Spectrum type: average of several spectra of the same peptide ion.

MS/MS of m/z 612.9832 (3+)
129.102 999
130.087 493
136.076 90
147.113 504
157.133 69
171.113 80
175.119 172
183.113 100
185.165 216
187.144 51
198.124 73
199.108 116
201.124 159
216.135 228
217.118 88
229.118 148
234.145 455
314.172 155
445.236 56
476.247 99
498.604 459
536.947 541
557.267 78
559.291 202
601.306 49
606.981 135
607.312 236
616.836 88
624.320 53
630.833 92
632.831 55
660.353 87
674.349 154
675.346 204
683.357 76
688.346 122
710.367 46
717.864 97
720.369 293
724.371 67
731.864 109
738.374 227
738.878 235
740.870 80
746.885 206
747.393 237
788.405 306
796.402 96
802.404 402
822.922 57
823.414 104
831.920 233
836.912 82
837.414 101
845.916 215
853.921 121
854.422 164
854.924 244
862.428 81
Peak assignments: y1-18 = 129.102, y1-17 = 130.087, Y immonium = 136.076, y1 = 147.113, a2 = 201.124, y2-18 = 216.135, y2-17 = 217.118, b2 = 229.118, y2 = 234.145, y5 = 476.247, y13^3 = 498.604, y14^3 = 536.947, b5 = 557.267, b9^2 = 559.291, parent-18^3 = 606.981, parent-17^3 = 607.312, y7 = 720.369, b13^2 = 738.374, b13^2+i = 738.878, y14-17^2 = 796.402, b14^2 = 802.404, b15-18^2 = 836.912, b15-17^2 = 837.414, b15^2 = 845.916, y15-17^2 = 853.921, y15-17^2+i = 854.422, y15-17^2+2i = 854.924, y15^2 = 862.428
Likeliest peptide: LDDGRIYQRPFGGQSK
P(correct): 0.99
Protein match: Succinate dehydrogenase flavoprotein subunit (sdhA, P0AC41)
Residues: 109-124
Organism: Escherichia coli
Residues whose order the peaks leave open: G4-R5, I6-R9, P10-F11

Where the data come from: Material from Escherichia coli was analysed. The data were collected using HCD fragmentation.